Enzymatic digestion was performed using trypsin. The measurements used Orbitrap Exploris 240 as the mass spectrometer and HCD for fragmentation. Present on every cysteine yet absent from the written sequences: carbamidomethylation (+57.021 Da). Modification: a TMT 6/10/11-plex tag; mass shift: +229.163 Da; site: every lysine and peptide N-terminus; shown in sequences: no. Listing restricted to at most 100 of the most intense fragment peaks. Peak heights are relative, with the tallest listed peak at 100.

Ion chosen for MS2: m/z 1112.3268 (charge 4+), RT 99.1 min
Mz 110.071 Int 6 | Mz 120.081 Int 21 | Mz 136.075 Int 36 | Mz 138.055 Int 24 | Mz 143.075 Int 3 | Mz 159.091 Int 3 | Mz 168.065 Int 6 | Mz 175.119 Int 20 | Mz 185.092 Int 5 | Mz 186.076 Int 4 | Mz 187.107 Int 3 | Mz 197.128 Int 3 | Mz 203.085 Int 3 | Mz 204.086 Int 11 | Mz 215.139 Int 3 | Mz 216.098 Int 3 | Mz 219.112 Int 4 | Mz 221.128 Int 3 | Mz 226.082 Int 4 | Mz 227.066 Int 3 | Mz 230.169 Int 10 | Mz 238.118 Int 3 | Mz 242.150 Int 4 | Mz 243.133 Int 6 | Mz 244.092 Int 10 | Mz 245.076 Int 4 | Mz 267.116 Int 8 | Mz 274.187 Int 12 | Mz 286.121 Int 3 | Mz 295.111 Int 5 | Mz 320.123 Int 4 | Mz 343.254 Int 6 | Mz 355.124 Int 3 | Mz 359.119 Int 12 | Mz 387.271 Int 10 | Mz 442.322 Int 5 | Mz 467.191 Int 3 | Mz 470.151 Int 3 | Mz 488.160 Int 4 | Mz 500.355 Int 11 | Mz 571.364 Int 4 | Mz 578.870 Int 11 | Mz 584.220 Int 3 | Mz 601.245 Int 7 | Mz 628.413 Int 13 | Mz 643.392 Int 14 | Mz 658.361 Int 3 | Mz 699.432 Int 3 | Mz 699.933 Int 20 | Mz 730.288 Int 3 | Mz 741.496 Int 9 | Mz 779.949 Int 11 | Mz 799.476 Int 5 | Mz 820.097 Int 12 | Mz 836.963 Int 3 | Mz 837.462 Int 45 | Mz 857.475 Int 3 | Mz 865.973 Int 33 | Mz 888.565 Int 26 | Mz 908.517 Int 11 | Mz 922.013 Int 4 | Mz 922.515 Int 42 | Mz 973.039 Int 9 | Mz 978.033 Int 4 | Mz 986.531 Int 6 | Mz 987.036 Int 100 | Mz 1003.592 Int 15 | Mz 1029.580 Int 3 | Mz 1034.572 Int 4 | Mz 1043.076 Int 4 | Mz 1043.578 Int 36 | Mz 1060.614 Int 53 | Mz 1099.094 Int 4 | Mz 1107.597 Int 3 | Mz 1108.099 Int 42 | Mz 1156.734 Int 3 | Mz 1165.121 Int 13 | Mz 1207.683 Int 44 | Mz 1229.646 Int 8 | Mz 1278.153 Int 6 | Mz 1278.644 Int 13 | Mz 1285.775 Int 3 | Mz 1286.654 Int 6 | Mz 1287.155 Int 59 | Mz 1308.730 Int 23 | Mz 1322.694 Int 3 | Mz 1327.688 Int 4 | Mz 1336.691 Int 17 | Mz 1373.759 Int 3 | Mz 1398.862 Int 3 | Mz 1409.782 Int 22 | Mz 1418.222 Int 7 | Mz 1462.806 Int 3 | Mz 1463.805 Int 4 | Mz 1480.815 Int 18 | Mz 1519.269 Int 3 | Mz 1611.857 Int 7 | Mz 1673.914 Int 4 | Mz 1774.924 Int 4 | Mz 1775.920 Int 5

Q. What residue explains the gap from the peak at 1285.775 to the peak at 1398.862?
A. Between the peaks lies a gap of 113.087, matching leucine or isoleucine (L/I), for which the residue mass is 113.084.

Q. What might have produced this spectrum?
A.
1. LVEEVKELCDGLELENEDVYMATTFGDFIQLLVR, 0.99

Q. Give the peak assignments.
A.
175.119 → y1
274.187 → y2
387.271 → y3
500.355 → y4
628.413 → y5
741.496 → y6
888.565 → y7
1003.592 → y8
1060.614 → y9
1207.683 → y10
1308.730 → y11
1409.782 → y12
1480.815 → y13
1611.857 → y14
1774.924 → y15
343.254 → b1
442.322 → b2
571.364 → b3
799.476 → b5
1156.734 → b6
578.870 → b6 2+
1285.775 → b7
643.392 → b7 2+
1398.862 → b8
699.933 → b8 2+
779.949 → b9 2+
1673.914 → b10
837.462 → b10 2+
865.973 → b11 2+
922.515 → b12 2+
987.036 → b13 2+
1043.578 → b14 2+
1108.099 → b15 2+
1165.121 → b16 2+
1229.646 → b17 2+
1287.155 → b18 2+
1336.691 → b19 2+
1418.222 → b20 2+
1519.269 → b22 2+
1462.806 → y13-H2O
978.033 → b13-H2O 2+
1034.572 → b14-H2O 2+
1099.094 → b15-H2O 2+
1278.153 → b18-H2O 2+
1278.644 → b18-NH3 2+
1327.688 → b19-H2O 2+
203.085 → int. MA
215.139 → int. EL-CO
216.098 → int. EN-CO
226.082 → int. EN-H2O
227.066 → int. ED-H2O
242.150 → int. IQ
243.133 → int. EL
244.092 → int. EN
245.076 → int. ED
267.116 → int. YM-CO
295.111 → int. YM
320.123 → int. FGD
359.119 → int. NED
467.191 → int. FGDF
488.160 → int. ENED
120.081 → F immonium
136.075 → Y immonium
230.169 → whole tag
1463.805 → y13-H2O isotope
1775.920 → y15 isotope

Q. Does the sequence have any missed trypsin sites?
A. Missed after K6; count 1.